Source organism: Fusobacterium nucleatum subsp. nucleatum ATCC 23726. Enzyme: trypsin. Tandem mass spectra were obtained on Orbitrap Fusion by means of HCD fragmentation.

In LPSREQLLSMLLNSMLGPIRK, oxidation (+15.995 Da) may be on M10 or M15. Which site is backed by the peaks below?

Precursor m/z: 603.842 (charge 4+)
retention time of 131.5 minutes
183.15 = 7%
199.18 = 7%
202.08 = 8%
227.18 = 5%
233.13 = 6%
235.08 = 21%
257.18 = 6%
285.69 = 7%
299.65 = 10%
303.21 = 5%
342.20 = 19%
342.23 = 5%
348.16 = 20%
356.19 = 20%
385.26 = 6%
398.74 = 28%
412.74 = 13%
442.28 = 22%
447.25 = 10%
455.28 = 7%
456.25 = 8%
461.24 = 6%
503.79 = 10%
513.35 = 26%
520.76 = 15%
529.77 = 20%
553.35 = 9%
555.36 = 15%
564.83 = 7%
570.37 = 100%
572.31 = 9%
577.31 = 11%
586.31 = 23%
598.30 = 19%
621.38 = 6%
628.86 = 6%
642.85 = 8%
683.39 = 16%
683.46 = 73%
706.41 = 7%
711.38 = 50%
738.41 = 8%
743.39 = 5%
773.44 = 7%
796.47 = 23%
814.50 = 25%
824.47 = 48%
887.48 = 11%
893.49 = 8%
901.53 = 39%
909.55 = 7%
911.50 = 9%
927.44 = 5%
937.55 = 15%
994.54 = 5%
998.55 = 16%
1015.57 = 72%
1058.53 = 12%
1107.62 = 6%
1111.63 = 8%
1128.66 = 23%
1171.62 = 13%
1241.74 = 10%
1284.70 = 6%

The modification resides on M10; written in full, LPSREQLLSM(ox)LLNSMLGPIRK. The modification must be on M10, not on M15, to fit y7 at 814.50, y8 at 901.53 and y9 at 1015.57.

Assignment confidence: almost certain
Peak labels: 183.15 = a2 | 199.18 = internal-LL-CO | 202.08 = internal-NS | 227.18 = internal-LL | 235.08 = internal-SM(ox) | 257.18 = y4^2 | 285.69 = y5^2 | 303.21 = y2 | 342.23 = y6^2 | 348.16 = internal-LSM(ox) | 356.19 = b6^2 | 412.74 = b7^2 | 461.24 = internal-LLSM(ox) | 503.79 = b9-H2O^2 | 513.35 = y4 | 553.35 = y5-NH3 | 564.83 = y10^2 | 570.37 = y5 | 577.31 = b10-H2O^2 | 586.31 = b10^2 | 598.30 = internal-PSREQ | 621.38 = y11^2 | 642.85 = b11^2 | 683.39 = a6 | 683.46 = y6 | 706.41 = y13-CH4SO^2 | 711.38 = b6 | 738.41 = y13^2 | 796.47 = a7 | 814.50 = y7 | 824.47 = b7 | 901.53 = y8 | 909.55 = a8 | 937.55 = b8 | 998.55 = y9-NH3 | 1015.57 = y9 | 1107.62 = b10-CH4SO | 1111.63 = y10-NH3 | 1128.66 = y10 | 1171.62 = b10 | 1241.74 = y11 | 1284.70 = b11